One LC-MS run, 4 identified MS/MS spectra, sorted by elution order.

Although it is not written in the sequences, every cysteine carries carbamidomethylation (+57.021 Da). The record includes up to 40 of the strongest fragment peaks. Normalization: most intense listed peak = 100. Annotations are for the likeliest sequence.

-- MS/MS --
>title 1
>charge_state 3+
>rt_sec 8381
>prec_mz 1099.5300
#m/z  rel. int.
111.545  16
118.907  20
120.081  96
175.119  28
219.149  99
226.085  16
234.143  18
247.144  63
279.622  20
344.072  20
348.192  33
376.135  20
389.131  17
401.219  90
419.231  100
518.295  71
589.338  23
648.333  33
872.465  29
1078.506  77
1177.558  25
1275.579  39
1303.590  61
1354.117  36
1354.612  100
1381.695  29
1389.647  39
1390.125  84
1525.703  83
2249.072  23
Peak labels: 175.12 = y1 +R; 1078.51 = y9; 1525.70 = y13; 1303.59 = y23^2; 1389.65 = y25^2 +AT; 247.14 = b2 +FV; 348.19 = b3 +T; 419.23 = b4 +A; 518.30 = b5 +V; 589.34 = b6 +A; 1354.12 = b25^2; 401.22 = b4-18; 219.15 = a2; 120.08 = imm(F); 1354.61 = b25^2 13C
Likeliest peptide: FVTAVATGGPDNQVHFEGYQVSNQCMALVR isolated at M+1, 90%
Mods: only the fixed ones
Monoisotopic mass: 3294.5550 Da
Matched intensity: 71%
Source protein: Nuclear protein localization protein 4 homolog (NPLOC4, Q8TAT6)

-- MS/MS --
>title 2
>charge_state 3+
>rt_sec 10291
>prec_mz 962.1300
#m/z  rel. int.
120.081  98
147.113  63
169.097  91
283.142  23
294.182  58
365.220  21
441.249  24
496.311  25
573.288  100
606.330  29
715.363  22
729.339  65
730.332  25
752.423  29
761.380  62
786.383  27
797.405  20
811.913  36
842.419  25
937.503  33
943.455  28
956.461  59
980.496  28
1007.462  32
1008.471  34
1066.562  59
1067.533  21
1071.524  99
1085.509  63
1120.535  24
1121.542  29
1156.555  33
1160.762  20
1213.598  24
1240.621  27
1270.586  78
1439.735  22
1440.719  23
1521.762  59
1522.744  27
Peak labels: 147.11 = y1 +K; 294.18 = y2 +F; 441.25 = y3 +F; 729.34 = y5 +CQ; 842.42 = y6 +L; 956.46 = y7 +N; 1085.51 = y8 +E; 1156.56 = y9 +A; 1270.59 = y10 +N; 169.10 = b2 +PA; 496.31 = b5 +LTL; 752.42 = b7 +QQ; 937.50 = b9 +GQ; 1066.56 = b10 +E; 1213.60 = b11 +F; 365.22 = b4-18; 120.08 = imm(F)
Likeliest peptide: PALTLQQGQEFSAGGQNAENLCQFFK isolated at M+1, 85%
Mods: only the fixed ones
Monoisotopic mass: 2882.3657 Da
Matched intensity: 51%
Source protein: Cell division cycle-associated protein 2 (CDCA2, Q69YH5)

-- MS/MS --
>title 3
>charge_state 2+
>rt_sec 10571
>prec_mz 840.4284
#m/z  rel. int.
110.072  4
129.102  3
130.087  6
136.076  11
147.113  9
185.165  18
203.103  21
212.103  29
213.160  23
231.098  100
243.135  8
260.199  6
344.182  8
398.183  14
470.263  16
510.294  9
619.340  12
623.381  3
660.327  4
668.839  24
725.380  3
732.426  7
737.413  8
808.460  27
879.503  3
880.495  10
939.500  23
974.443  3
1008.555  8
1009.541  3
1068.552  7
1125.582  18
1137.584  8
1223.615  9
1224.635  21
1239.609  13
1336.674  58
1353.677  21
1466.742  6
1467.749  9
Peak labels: 147.11 = y1 +K; 260.20 = y2 +I; 510.29 = y4 +SY; 623.38 = y5 +L; 737.41 = y6 +N; 808.46 = y7 +A; 939.50 = y8 +M; 1125.58 = y9 +W; 1239.61 = y10 +N; 1336.67 = y11 +P; 668.84 = y11^2; 725.38 = y12^2 +I; 231.10 = b2 +TE; 344.18 = b3 +I; 129.10 = y1-18; 130.09 = y1-17; 660.33 = y11-17^2; 203.10 = a2; 212.10 = int PN; 243.14 = int EI; 398.18 = int PNW; 136.08 = imm(Y)
Likeliest peptide: TEIPNWMANLSYIK, 99%
Mods: none
Monoisotopic mass: 1678.8389 Da
Matched intensity: 68%
Source protein: Ankyrin repeat domain-containing protein 27 (ANKRD27, Q96NW4)

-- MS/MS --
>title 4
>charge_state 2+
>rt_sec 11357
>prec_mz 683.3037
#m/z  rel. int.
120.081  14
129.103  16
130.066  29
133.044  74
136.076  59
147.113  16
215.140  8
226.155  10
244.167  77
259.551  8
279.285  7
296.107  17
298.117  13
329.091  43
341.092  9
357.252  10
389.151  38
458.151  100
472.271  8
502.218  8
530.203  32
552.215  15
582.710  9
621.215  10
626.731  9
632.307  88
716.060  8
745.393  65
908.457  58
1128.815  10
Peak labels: 147.11 = y1 +K; 244.17 = y2 +P; 357.25 = y3 +L; 632.31 = y5 +CD; 745.39 = y6 +L; 908.46 = y7 +Y; 298.12 = b2 +[Gln->pyro-Glu]-QW; 458.15 = b3 +C; 621.22 = b4 +Y; 129.10 = y1-18; 226.16 = y2-18; 389.15 = int LCD; 552.22 = int YLCD; 133.04 = imm(C(cam)); 136.08 = imm(Y)
Likeliest peptide: [Gln->pyro-Glu]-QWCYLCDLPK, 99%
Mods: cyclisation to pyroglutamate on the N-terminus
Monoisotopic mass: 1364.5893 Da
Matched intensity: 75%
Source protein: Interferon regulatory factor 2-binding protein 1 (IRF2BP1, Q8IU81)

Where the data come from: The sample derives from Homo sapiens. Sample details: material: cell line. The proteins were cleaved with trypsin. The method of fragmentation was HCD.